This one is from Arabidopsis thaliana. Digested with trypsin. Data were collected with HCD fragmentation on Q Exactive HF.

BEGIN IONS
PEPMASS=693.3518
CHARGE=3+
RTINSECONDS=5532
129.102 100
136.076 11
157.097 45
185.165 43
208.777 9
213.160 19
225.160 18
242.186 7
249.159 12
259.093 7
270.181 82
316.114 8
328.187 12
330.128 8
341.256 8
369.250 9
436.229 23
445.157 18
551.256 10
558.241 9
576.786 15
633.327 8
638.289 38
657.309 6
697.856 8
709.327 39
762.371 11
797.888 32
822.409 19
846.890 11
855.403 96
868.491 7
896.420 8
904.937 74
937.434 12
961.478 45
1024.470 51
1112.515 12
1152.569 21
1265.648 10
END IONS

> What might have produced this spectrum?
1. GVLVDAEELKSDLASDNFR: very strong, 99%

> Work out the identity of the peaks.
436.229 y3, 551.256 y4, 638.289 y5, 709.327 y6, 822.409 y7, 937.434 y8, 1024.470 y9, 1152.569 y10, 576.786 y10^2, 1265.648 y11, 633.327 y11^2, 762.371 y13^2, 797.888 y14^2, 855.403 y15^2, 904.937 y16^2, 961.478 y17^2, 157.097 b2, 270.181 b3, 369.250 b4, 846.890 y15-NH3^2, 896.420 y16-NH3^2, 129.102 a2, 242.186 a3, 341.256 a4, 185.165 VL-CO internal, 213.160 VL internal, 259.093 EE internal, 316.114 DAE internal, 328.187 LVD internal, 330.128 AEE internal, 445.157 DAEE internal